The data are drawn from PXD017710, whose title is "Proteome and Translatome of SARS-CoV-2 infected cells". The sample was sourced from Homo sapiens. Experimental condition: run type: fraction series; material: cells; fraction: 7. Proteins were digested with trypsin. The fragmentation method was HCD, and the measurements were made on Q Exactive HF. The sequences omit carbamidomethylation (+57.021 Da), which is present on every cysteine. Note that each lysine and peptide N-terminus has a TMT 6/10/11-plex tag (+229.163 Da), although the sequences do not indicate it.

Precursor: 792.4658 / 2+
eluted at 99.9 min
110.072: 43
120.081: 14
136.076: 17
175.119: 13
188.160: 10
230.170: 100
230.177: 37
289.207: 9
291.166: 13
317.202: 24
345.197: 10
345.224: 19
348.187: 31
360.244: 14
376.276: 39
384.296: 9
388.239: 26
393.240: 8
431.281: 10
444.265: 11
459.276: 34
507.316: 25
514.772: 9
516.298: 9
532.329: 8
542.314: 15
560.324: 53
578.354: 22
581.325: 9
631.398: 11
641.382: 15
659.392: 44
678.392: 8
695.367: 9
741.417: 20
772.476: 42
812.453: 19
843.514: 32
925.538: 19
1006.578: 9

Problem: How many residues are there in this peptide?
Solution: Length: 11 residues.

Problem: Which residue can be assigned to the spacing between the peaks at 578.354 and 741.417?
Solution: Observed 163.063, residue mass 163.063, matched to tyrosine (Y).

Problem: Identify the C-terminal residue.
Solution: K = lysine.

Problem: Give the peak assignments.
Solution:
- 376.276: y1
- 507.316: y2
- 578.354: y3
- 741.417: y4
- 812.453: y5
- 925.538: y6
- 317.202: b1
- 388.239: b2
- 459.276: b3
- 560.324: b4
- 659.392: b5
- 772.476: b6
- 843.514: b7
- 1006.578: b8
- 542.314: b4-H2O
- 641.382: b5-H2O
- 289.207: a1
- 360.244: a2
- 431.281: a3
- 532.329: a4
- 631.398: a5
- 136.076: immonium Y
- 230.170: intact tag

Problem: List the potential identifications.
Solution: SAATVLAYAMK
How sure: high, 99%

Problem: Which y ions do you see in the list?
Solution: y1, y2, y3, y4, y5 and y6.